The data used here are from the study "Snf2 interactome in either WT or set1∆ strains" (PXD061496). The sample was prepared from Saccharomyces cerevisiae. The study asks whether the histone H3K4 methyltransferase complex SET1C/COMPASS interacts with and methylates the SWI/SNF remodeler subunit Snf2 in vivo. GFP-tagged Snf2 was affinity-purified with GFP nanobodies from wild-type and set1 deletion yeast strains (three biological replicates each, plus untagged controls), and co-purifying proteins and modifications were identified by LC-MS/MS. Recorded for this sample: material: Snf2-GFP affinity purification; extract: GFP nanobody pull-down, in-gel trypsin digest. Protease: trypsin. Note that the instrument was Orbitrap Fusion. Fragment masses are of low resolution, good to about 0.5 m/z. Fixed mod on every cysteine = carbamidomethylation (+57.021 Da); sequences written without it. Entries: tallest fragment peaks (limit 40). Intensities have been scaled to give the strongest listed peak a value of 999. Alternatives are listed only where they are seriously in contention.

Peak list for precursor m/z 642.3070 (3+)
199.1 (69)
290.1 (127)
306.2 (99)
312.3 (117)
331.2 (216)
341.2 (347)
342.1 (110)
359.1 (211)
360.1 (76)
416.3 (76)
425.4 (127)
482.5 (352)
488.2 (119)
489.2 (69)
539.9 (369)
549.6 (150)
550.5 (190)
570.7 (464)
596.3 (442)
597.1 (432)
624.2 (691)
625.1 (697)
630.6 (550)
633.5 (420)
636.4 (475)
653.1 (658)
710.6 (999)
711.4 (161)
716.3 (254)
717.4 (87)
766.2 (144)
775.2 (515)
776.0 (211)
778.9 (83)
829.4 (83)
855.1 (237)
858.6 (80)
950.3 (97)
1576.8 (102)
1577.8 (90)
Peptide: ESCEDILDLKEFDRR - confident
Modified residues: only the fixed ones
Molecular formula: C80H129N23O30S
Precursor error: -0.2 ppm
Cleavages seen: 8 of 14
Peak assignments: 331.2 [y2] | 482.5 [y7(2+)] | 539.9 [y8(2+)] | 596.3 [y9(2+)] | 653.1 [y10(2+)] | 710.6 [y11(2+)] | 775.2 [y12(2+)] | 855.1 [y13(2+)] | 570.7 [y13(3+)] | 199.1 [b2-18] | 359.1 [b3-18] | 488.2 [b4-18] | 716.3 [b6-18] | 829.4 [b7-18] | 766.2 [y12-18(2+) or y12-17(2+)] | 636.4 [precursor-18(3+)] | 717.4 [b6-18 iso1]